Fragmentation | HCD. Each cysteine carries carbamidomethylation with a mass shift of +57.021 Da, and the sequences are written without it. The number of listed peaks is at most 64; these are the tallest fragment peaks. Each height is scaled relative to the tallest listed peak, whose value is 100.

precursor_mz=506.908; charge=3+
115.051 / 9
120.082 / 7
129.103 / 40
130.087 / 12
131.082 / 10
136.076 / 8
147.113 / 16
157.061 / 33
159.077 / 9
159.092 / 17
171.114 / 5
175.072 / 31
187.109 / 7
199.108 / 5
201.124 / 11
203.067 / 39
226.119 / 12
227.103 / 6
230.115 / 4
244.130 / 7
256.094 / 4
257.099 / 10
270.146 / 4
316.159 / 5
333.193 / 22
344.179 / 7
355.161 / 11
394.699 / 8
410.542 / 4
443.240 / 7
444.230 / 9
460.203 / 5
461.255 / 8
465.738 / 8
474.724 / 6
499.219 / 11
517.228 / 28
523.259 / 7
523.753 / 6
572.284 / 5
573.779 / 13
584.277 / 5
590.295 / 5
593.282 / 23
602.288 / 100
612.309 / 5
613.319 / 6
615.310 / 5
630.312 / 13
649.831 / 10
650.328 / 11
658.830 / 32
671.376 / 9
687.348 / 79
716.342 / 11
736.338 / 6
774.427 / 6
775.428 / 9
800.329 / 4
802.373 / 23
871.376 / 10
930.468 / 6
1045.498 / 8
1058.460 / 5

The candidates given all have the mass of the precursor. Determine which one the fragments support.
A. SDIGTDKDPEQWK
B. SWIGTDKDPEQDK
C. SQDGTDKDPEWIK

Result: A, SDIGTDKDPEQWK. Counting the matched b and y ions gives 17 for A, 4 for B and 2 for C.

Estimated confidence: 0.99
Ions assigned:
| m/z | ion |
|---|---|
| 129.103 | y1-18 |
| 130.087 | y1-17 |
| 131.082 | GT-28 internal |
| 147.113 | y1 |
| 159.077 | GT internal |
| 159.092 | immonium W |
| 171.114 | IG internal |
| 175.072 | a2 |
| 199.108 | PE-28 internal |
| 203.067 | b2 |
| 227.103 | PE internal |
| 244.130 | DK internal |
| 333.193 | y2 |
| 344.179 | y5^2 |
| 355.161 | b4-18 |
| 443.240 | y3-18 |
| 444.230 | y3-17 |
| 460.203 | TDKD internal |
| 461.255 | y3 |
| 465.738 | y7^2 |
| 523.259 | y8^2 |
| 572.284 | y4-18 |
| 573.779 | y9^2 |
| 590.295 | y4 |
| 593.282 | y10-18^2 |
| 602.288 | y10^2 |
| 649.831 | y11-18^2 |
| 650.328 | y11-18^2 isotope |
| 658.830 | y11^2 |
| 687.348 | y5 |
| 716.342 | y12^2 |
| 802.373 | y6 |
| 930.468 | y7 |
| 1045.498 | y8 |
| 1058.460 | b10 |